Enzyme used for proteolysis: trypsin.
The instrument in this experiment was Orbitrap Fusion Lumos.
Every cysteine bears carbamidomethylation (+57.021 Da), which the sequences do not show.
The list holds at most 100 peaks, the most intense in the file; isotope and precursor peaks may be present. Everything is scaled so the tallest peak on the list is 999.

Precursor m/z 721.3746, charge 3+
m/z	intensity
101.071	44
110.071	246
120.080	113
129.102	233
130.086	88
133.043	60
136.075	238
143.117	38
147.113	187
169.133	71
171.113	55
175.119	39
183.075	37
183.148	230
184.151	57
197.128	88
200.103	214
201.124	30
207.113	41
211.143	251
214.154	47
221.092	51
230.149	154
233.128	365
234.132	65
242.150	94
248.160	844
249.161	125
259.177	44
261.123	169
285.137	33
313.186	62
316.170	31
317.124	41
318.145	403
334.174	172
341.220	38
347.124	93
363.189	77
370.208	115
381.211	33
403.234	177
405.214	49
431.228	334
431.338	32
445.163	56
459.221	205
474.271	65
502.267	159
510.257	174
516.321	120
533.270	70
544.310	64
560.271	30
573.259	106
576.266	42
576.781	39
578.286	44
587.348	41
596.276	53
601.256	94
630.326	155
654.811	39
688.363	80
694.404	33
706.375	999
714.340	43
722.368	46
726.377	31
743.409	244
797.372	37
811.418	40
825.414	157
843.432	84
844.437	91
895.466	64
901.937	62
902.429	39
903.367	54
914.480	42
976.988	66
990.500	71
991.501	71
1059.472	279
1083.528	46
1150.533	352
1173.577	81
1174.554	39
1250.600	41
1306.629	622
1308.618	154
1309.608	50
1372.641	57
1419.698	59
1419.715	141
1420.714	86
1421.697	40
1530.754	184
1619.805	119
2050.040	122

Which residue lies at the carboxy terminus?
Lysine, symbol K.

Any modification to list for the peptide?
No, none.

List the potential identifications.
LPYGLAQIGVCFHPVFDTK
Confidence: firm

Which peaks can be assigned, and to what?
147.113 y1+ +K; 248.160 y2+ +T; 363.189 y3+ +D; 510.257 y4+ +F; 706.375 y6+ +PV; 843.432 y7+ +H; 990.500 y8+ +F; 1150.533 y9+ +C; 1306.629 y11+ +GV; 1419.715 y12+ +I; 211.143 b2+ +LP; 431.228 b4+ +YG; 544.310 b5+ +L; 743.409 b7+ +AQ; 129.102 y1-H2O+; 130.086 y1-NH3+; 230.149 y2-H2O+; 688.363 y6-H2O+; 825.414 y7-H2O+; 1530.754 y13-NH3+; 726.377 b7-NH3+; 183.148 a2+; 403.234 a4+; 516.321 a5+; 143.117 int(GL-CO); 169.133 int(PV-CO); 171.113 int(GL); 197.128 int(PV); 200.103 int(AQ); 214.154 int(QI-CO); 221.092 int(YG); 233.128 int(PY-CO); 242.150 int(QI); 261.123 int(PY); 313.186 int(LAQ); 318.145 int(PYG); 334.174 int(YGL); 370.208 int(GLAQ); 405.214 int(YGLA); 445.163 int(CFH); 459.221 int(PVFD); 502.267 int(PYGLA); 560.271 int(PVFDT); 630.326 int(PYGLAQ); 101.071 Imm-Q; 110.071 Imm-H; 120.080 Imm-F; 133.043 Imm-C(cam); 136.075 Imm-Y; 184.151 a2+ M+1; 234.132 int(PY-CO) M+1; 249.161 y2+ M+1; 844.437 y7+ M+1; 991.501 y8+ M+1; 1420.714 y12+ M+1

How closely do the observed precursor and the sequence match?
Calc. m/z 721.3750, error -0.5 ppm.

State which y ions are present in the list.
y1, y2, y3, y4, y6, y7, y8, y9, y11 and y12.

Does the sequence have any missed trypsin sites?
The peptide contains none.

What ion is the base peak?
The signal at m/z 706.375 corresponds to y6+, namely the last 6 residues (PVFDTK), charge 1+.